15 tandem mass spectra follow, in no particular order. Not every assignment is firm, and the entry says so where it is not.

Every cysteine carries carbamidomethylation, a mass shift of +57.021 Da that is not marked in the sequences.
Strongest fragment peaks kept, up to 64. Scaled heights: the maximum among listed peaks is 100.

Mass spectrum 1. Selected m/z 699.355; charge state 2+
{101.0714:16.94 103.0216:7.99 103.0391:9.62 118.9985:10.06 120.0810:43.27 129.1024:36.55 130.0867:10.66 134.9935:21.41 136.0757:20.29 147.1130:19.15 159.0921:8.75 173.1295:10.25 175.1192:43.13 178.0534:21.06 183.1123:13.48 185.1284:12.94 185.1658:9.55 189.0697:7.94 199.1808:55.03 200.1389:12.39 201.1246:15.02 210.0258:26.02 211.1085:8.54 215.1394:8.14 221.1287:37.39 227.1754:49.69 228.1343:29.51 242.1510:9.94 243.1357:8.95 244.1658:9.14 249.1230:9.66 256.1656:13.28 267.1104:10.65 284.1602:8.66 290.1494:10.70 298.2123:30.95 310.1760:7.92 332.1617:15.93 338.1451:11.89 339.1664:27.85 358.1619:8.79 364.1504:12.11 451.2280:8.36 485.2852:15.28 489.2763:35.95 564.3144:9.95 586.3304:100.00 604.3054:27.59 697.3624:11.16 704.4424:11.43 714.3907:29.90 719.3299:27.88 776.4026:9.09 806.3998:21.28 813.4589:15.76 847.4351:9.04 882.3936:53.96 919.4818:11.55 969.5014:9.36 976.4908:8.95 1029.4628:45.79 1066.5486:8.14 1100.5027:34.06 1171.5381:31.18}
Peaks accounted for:
y1 175.12
y4 489.28
y5 604.31
y6 719.33
y7 882.39
y8 1029.46
y9 1100.50
y10 1171.54
b2 227.18
b3 298.21
b7-H2O 776.40
a2 199.18
LAA internal 256.17
AAF internal 290.15
Q immonium 101.07
F immonium 120.08
Y immonium 136.08
Proposed peptide: LLAAFYDDVQSR
Assignment confidence: 99%
Mods: none; Formula: C63H96N16O20; Source protein: Histidine protein methyltransferase 1 (HPM1, P40481)

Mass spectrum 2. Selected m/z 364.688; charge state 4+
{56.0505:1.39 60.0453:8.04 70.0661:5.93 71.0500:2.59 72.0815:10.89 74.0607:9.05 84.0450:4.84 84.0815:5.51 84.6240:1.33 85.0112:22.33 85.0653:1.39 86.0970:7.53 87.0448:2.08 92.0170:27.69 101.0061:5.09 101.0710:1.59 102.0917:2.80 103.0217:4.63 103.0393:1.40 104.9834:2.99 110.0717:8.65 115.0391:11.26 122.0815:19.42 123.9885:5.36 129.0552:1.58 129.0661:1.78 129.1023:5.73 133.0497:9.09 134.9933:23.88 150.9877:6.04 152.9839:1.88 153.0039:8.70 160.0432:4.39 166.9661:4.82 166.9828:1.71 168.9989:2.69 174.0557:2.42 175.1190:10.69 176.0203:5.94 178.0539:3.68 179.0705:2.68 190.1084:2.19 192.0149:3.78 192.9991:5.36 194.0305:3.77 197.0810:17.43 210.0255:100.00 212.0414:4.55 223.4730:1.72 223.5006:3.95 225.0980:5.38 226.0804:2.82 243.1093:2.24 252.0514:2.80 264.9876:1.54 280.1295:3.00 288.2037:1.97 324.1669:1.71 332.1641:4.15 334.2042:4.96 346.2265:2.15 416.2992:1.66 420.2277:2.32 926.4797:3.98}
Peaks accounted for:
y1 175.12
y2 288.20
y3 416.30
y5++ 334.20
y7++ 420.23
y8 926.48
b2 243.11
b2-H2O 225.10
b2-NH3 226.08
b3-H2O 324.17
a1 101.07
S immonium 60.05
V immonium 72.08
T immonium 74.06
Q-NH3 immonium 84.05
K-NH3 immonium 84.08
L/I immonium 86.10
H immonium 110.07
Proposed peptide: QNVTSSGDHNKLR
Assignment confidence: 90%
Mods: none; Formula: C58H98N22O22; Source protein: Nucleoporin NUP188 (NUP188, P52593)

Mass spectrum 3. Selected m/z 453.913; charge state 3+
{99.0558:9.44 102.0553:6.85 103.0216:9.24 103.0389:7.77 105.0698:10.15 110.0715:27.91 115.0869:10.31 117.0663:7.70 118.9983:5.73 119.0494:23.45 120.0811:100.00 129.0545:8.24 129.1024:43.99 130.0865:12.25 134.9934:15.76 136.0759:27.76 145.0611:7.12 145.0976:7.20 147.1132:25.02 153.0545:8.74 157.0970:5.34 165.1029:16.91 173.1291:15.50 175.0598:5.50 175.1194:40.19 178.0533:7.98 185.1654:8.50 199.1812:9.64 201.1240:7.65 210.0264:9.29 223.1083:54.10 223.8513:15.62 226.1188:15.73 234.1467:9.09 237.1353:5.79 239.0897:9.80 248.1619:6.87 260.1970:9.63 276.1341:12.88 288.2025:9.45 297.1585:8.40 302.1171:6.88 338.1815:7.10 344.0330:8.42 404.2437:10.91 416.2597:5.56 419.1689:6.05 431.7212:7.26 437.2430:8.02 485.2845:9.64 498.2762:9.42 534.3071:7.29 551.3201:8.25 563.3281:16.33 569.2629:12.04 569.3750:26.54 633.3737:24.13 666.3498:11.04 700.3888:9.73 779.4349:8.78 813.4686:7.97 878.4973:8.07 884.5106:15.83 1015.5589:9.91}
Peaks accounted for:
y1 147.11
y2 234.15
y4 404.24
y5 551.32
y6 666.35
y7 779.43
y8 878.50
y9 1015.56
b2 145.06
y1-H2O 129.10
y1-NH3 130.09
a2 117.07
TVH internal 338.18
H immonium 110.07
F immonium 120.08
Proposed peptide: GSTVHVIDFGLSK
Assignment confidence: 99%
Mods: none; Formula: C61H98N16O19; Source protein: Casein kinase I homolog HRR25 (HRR25, P29295)

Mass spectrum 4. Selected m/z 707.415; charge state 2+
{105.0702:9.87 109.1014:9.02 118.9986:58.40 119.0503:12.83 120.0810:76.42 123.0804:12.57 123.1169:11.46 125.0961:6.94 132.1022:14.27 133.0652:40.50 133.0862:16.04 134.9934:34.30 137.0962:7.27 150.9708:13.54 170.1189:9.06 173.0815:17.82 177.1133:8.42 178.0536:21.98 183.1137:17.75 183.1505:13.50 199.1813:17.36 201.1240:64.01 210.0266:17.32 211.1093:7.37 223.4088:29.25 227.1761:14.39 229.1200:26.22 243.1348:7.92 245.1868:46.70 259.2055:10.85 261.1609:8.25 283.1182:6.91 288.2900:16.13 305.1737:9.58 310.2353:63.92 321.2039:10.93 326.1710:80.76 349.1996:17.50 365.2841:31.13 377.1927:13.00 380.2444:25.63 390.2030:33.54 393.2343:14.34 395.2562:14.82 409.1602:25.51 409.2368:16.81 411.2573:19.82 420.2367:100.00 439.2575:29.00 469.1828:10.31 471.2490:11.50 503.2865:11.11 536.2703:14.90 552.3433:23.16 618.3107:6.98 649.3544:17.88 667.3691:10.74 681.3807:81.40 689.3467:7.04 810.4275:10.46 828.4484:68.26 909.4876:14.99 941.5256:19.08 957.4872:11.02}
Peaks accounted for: no ion series assigned
Proposed peptide: no peptide assigned

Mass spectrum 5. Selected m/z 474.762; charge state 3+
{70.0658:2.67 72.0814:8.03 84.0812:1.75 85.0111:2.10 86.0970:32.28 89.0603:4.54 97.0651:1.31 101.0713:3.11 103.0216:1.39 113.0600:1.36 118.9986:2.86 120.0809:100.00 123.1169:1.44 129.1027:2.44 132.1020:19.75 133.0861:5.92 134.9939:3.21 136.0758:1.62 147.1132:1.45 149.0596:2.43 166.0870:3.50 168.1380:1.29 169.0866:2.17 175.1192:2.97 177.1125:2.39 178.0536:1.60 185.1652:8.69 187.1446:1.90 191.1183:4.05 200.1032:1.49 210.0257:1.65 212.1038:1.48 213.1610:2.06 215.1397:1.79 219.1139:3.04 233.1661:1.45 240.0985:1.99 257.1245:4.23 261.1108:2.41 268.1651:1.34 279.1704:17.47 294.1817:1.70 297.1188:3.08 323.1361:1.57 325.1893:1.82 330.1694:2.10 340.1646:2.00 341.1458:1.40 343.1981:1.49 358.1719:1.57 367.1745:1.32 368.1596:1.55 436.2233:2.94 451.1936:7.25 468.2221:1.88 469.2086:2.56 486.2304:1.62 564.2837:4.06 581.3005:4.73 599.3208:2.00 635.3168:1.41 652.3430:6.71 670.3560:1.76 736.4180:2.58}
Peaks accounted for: no ion series assigned
Proposed peptide: unknown

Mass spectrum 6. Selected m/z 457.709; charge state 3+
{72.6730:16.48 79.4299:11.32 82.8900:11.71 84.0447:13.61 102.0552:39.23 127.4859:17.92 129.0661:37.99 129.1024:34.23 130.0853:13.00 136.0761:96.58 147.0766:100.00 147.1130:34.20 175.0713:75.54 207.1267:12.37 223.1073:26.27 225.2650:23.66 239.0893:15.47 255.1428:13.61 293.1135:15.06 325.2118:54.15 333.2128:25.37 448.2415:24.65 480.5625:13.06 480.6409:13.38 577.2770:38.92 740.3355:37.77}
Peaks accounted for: no ion series assigned
Proposed peptide: unassigned

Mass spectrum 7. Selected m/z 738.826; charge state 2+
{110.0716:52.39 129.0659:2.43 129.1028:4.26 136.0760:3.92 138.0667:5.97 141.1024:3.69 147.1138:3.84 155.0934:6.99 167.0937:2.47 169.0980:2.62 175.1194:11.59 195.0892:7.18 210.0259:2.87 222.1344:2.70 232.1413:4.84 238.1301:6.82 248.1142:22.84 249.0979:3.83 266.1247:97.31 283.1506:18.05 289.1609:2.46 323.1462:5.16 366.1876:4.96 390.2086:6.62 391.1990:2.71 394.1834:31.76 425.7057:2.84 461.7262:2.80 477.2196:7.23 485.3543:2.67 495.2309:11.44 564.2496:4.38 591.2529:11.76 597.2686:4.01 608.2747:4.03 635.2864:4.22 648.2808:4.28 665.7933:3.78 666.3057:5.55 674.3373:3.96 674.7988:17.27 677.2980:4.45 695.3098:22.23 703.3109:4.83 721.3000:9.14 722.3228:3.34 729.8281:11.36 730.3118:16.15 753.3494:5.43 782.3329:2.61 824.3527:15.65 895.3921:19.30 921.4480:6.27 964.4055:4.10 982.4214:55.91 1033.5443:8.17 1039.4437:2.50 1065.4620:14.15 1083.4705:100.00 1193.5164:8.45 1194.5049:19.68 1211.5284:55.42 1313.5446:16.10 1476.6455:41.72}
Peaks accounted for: no ion series assigned
Proposed peptide: no peptide assigned

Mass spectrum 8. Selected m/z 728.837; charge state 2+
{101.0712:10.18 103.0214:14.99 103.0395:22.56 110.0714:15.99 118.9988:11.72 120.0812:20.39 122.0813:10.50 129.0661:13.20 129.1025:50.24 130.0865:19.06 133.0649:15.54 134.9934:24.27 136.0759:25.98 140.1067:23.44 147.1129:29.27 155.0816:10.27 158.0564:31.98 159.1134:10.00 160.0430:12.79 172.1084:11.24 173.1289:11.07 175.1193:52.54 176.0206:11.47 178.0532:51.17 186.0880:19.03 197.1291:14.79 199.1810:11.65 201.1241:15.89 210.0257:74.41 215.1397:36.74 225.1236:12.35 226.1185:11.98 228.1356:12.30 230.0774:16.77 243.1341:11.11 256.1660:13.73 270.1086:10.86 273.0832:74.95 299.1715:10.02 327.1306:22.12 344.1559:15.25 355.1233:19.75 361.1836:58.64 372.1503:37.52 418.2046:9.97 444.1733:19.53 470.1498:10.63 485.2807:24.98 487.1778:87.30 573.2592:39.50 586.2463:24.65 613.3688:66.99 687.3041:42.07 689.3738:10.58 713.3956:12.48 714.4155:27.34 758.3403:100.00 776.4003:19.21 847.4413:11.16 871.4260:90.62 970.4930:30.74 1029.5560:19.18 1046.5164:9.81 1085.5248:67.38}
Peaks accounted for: no ion series assigned
Proposed peptide: unidentified

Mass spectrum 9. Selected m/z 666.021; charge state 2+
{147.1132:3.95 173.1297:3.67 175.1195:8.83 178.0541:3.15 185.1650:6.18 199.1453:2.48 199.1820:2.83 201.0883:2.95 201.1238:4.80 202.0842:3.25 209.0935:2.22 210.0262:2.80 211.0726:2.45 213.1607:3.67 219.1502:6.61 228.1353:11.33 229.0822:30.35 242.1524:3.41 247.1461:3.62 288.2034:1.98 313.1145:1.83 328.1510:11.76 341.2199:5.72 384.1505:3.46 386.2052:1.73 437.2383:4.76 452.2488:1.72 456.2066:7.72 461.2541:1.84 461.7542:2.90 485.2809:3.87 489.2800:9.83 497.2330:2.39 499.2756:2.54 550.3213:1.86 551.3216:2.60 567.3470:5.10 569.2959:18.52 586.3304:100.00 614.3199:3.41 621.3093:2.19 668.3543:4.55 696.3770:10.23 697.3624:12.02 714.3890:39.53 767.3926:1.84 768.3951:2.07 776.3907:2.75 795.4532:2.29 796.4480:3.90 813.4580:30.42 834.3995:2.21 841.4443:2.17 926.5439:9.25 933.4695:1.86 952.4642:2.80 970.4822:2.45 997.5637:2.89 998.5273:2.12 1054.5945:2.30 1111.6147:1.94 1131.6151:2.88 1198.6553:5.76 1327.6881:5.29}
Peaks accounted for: no ion series assigned
Proposed peptide: not identified

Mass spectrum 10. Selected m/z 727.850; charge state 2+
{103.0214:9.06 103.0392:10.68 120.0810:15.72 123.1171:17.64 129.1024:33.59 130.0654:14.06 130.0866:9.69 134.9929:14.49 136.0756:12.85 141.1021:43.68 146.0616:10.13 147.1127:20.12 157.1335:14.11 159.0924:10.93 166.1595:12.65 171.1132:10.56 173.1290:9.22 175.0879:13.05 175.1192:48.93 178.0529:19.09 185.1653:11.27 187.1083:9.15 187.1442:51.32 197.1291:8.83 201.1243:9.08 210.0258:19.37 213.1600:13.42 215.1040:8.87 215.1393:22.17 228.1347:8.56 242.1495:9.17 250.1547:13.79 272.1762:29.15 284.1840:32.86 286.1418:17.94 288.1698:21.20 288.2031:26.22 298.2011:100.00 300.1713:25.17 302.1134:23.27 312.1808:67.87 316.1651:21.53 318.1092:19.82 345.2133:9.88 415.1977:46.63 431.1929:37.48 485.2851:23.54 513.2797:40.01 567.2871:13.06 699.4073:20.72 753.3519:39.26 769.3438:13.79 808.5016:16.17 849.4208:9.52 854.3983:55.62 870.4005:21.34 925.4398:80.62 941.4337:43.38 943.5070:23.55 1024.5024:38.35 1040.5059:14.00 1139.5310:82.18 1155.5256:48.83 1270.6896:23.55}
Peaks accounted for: no ion series assigned
Proposed peptide: not identified

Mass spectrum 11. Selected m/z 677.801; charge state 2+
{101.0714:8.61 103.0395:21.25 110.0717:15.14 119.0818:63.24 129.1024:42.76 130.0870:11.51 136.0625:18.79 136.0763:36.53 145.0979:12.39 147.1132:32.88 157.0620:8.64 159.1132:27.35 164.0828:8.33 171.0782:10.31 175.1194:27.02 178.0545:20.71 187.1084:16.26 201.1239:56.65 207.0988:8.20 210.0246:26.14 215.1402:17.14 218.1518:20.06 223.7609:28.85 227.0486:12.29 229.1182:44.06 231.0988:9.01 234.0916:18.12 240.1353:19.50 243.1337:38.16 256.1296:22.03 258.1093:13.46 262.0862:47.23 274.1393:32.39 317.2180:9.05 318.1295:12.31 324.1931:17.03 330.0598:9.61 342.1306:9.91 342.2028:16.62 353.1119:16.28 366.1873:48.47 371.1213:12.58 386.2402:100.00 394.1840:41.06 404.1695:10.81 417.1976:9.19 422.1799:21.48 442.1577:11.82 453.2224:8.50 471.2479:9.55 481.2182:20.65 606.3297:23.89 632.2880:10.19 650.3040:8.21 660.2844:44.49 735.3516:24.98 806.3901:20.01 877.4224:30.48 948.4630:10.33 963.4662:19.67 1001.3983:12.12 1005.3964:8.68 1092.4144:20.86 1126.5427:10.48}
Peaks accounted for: no ion series assigned
Proposed peptide: no confident match

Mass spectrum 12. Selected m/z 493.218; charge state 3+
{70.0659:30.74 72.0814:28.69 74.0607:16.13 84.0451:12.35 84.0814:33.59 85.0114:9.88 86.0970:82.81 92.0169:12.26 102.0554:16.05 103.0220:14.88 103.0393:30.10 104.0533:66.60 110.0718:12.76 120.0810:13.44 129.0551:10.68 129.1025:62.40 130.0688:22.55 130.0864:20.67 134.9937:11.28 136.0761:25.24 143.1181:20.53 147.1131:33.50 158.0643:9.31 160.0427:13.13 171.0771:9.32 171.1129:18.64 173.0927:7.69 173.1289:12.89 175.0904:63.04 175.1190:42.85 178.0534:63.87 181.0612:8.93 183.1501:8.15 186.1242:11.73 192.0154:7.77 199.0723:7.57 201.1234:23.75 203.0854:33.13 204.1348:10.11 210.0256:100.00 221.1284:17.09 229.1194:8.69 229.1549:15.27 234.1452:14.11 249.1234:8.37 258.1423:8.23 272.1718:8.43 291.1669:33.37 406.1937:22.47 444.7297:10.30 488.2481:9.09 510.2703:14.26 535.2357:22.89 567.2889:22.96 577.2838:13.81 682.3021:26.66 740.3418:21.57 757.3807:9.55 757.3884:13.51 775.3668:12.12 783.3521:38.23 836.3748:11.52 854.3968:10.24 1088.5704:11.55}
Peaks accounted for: no ion series assigned
Proposed peptide: not identified

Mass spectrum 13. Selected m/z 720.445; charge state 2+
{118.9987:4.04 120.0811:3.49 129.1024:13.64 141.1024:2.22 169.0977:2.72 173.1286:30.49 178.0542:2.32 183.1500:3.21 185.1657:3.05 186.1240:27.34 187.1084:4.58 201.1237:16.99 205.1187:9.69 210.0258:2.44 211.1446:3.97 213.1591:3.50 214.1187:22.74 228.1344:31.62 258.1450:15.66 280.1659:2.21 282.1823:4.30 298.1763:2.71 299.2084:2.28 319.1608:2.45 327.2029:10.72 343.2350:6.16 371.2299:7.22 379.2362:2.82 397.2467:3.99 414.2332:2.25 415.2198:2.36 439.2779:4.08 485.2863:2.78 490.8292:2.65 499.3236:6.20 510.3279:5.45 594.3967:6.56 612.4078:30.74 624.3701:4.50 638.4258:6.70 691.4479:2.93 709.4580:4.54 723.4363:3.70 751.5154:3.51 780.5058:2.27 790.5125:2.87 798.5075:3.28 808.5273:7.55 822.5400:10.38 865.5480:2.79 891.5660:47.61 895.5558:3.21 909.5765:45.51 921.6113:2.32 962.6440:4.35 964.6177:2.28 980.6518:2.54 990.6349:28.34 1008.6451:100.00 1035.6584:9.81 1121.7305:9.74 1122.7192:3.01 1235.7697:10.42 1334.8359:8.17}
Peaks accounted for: no ion series assigned
Proposed peptide: unknown

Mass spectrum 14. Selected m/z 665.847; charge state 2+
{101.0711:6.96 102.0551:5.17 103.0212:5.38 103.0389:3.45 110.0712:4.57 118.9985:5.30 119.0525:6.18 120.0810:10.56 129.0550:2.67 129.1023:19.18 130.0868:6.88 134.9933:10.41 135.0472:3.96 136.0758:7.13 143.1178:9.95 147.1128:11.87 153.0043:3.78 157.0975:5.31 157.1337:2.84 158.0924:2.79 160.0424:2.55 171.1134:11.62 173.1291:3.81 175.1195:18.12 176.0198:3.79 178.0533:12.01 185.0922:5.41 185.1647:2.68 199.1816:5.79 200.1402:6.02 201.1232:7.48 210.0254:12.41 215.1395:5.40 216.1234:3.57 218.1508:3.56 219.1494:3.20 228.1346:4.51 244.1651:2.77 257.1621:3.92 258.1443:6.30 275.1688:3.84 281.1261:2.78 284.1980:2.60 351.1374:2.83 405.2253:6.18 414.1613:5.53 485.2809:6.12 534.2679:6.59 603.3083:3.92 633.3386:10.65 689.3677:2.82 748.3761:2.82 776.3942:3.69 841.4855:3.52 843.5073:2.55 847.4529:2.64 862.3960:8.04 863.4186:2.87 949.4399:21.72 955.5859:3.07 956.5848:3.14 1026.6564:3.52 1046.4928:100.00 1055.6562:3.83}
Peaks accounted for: no ion series assigned
Proposed peptide: no confident match

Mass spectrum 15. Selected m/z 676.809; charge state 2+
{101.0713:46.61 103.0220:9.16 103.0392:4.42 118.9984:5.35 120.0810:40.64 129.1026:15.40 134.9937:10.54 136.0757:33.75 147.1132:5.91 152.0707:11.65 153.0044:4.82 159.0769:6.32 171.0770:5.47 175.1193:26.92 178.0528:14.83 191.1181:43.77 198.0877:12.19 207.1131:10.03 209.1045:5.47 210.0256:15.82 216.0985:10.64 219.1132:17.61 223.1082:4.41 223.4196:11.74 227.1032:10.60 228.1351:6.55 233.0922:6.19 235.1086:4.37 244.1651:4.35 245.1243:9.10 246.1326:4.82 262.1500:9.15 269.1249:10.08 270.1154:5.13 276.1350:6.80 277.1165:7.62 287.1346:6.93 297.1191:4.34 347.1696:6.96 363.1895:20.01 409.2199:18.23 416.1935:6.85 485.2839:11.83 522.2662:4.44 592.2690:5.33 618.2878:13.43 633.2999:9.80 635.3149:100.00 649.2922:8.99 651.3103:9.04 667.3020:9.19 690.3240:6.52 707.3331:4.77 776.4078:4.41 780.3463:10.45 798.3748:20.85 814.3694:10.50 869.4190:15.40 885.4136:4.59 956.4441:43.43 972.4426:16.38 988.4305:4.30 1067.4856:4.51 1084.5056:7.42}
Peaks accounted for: no ion series assigned
Proposed peptide: unidentified

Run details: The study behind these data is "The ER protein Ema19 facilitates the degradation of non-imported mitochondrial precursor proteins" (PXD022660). The study covers Chlamydomonas reinhardtii and Saccharomyces cerevisiae. The proteins underwent trypsin digestion. Instrument: Q Exactive HF. Fragment m/z values are singly charged equivalents where a charge could be assigned, and as recorded otherwise.